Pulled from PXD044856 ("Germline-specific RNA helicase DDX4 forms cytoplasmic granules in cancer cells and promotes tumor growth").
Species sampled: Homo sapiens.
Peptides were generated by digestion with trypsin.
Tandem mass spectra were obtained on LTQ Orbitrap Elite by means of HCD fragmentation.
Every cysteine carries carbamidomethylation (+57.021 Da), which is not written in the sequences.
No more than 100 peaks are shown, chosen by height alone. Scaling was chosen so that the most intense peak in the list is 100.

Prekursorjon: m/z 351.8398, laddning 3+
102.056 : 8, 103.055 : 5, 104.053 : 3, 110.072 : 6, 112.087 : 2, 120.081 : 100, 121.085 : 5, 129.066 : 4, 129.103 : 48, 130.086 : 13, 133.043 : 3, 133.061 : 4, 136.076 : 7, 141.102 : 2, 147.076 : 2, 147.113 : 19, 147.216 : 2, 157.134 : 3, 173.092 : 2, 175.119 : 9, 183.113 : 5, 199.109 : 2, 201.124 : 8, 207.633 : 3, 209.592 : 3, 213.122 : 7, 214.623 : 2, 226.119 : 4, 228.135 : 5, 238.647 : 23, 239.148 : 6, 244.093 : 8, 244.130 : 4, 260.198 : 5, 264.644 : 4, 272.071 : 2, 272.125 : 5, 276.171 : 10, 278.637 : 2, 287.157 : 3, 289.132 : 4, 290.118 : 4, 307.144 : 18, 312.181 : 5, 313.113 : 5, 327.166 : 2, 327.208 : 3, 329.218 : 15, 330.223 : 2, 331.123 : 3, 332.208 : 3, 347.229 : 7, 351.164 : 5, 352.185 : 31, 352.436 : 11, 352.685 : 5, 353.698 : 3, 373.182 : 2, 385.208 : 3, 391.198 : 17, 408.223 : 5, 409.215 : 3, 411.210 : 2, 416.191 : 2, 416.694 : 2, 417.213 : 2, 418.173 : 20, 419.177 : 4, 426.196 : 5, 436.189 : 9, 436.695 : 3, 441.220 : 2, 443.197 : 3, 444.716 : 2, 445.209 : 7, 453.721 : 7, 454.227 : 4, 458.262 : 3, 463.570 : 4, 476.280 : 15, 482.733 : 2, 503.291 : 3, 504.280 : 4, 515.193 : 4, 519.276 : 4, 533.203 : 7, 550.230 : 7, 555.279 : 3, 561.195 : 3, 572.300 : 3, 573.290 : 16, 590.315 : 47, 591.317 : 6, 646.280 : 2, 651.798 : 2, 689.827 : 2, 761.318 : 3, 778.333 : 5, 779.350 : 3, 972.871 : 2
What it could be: {"FKDINECK": "99%"}
Calculated monoisotopic mass: 1052.4961 Da; Matched intensity: 46%; Backbone bonds with an ion: 7 of 7; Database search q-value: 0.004; Protein's organism: Homo sapiens; Measured neutral mass: 1052.498 Da; Specificity: one end was not made by the enzyme
Annotation:
147.113  y1
307.144  y2
436.189  y3
550.230  y4
453.721  y7²⁺
276.171  b2
391.198  b3
504.280  b4
129.103  y1-H2O
130.086  y1-NH3
289.132  y2-H2O
290.118  y2-NH3
418.173  y3-H2O
209.592  y3-H2O²⁺
533.203  y4-NH3
761.318  y6-NH3
444.716  y7-H2O²⁺
445.209  y7-NH3²⁺
244.130  b4-NH3²⁺
228.135  IN internal
244.093  NE internal
102.056  immonium E
120.081  immonium F
133.043  immonium C(cam)
121.085  immonium F iso1
419.177  y3-H2O iso1
454.227  y7²⁺ iso1